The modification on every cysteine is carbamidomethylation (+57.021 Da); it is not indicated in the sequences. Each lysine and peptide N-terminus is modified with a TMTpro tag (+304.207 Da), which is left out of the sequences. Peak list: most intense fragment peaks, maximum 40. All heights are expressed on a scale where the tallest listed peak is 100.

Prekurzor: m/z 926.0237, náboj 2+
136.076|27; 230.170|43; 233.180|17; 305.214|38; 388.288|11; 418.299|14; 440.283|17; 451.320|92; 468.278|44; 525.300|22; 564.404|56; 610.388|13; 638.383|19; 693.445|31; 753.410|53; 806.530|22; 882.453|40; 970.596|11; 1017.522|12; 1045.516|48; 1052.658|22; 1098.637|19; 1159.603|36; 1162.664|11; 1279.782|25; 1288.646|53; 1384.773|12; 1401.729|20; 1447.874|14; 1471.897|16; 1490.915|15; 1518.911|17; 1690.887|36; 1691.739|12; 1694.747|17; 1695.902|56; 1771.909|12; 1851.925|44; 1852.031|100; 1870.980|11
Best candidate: YGIDEYLEIK
Match probability: 99%
Other candidates: nothing close
Mods: only the fixed ones; Elemental formula: C74[13C]14H137N13[15N]4O25; Calculated monoisotopic mass: 1850.0323 Da; Source protein: Succinate-semialdehyde dehydrogenase (ALDH5A1, A0A9F2KTV7); Residues: 518-527; Measured neutral mass: 1850.033 Da
Interpreted peaks: {"immonium Y": 136.076, "cleaved tag": 305.214, "a1+": 440.283, "y1+": 451.320, "b1+": 468.278, "b2+": 525.300, "y2+": 564.404, "a3+": 610.388, "b3+": 638.383, "y3+": 693.445, "b4+": 753.410, "y4+": 806.530, "b5+": 882.453, "a6+": 1017.522, "b6+": 1045.516, "y6+": 1098.637}

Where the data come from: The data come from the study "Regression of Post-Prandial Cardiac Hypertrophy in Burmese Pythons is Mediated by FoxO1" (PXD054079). The sample material stems from Python bivittatus. The sample: material: heart ventricle tissue; mixed: pooled feeding timepoints (TMT multiplex). Digestion enzyme: trypsin. Data acquired on Q Exactive HF-X. Processing: isotope clusters collapsed and converted to charge 1; other peaks left as measured.